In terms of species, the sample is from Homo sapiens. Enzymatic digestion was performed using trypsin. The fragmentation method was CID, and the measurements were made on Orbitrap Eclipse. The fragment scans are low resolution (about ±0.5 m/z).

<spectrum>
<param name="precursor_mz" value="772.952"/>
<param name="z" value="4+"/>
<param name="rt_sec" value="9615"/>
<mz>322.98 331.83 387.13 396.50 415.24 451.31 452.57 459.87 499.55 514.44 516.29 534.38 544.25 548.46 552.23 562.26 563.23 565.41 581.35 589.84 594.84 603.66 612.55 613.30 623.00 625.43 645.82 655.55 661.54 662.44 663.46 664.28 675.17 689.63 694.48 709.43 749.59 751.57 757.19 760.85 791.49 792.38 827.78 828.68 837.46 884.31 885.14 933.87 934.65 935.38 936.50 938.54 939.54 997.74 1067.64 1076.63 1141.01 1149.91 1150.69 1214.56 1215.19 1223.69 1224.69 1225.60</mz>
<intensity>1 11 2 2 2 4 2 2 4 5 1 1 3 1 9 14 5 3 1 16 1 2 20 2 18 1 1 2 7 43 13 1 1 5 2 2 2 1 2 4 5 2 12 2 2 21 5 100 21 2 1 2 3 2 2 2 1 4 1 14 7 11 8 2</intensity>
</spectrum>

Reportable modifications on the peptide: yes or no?
Yes. Modification entry: a TMTpro tag on the N-terminus, a TMTpro tag on K2 and a TMTpro tag on K19.

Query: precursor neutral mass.
First m/z − 1.00728, then × 4: 3087.779 Da.

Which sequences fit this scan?
[TMTpro]-FK[TMTpro]LPPGEYILVPSTFEPNK[TMTpro], confident

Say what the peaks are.
331.83: y(3)(2+)
396.50: y(4)(2+)
451.31: y(1)
499.55: b(3)(2+)
565.41: y(2)
612.55: y(8)(2+)
662.44: y(3)
663.46: y(3) M+1
689.63: b(7)(2+)
791.49: y(4)
792.38: y(4) M+1
827.78: b(9)(2+)
884.31: b(10)(2+)
933.87: b(11)(2+)
1149.91: b(15)(2+)
1214.56: b(16)(2+)
1223.69: y(8)
1224.69: y(8) M+1

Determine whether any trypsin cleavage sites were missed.
1: after K2.

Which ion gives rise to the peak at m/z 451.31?
It is y(1) at m/z 451.31: the last residue (K), charge 1+.